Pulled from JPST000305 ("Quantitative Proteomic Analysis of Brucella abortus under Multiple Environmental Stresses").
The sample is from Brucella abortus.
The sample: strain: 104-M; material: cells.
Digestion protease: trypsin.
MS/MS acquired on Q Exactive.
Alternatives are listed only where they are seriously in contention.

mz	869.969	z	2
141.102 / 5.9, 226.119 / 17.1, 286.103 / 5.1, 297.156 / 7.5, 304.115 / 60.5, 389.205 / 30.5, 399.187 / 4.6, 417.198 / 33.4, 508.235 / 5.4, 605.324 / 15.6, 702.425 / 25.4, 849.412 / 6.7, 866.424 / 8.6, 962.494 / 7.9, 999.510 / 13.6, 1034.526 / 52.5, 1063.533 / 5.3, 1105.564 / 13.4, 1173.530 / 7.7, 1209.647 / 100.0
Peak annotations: 702.425: y(6); 999.510: y(8) +C(cam)H; 1209.647: y(10) +PL; 605.324: y(10)++; 304.115: b(3) +TSD; 417.198: b(4) +L; 286.103: b(3)-H2O; 399.187: b(4)-H2O; 389.205: a(4); 508.235: int PLC(cam)H
Peptide call: TSDLIPLC(cam)HPLMLTK
Match confidence: 90%
Modifications: carbamidomethylation on C8; Protein: Cyclic pyranopterin monophosphate synthase (moaC, Q57CZ7)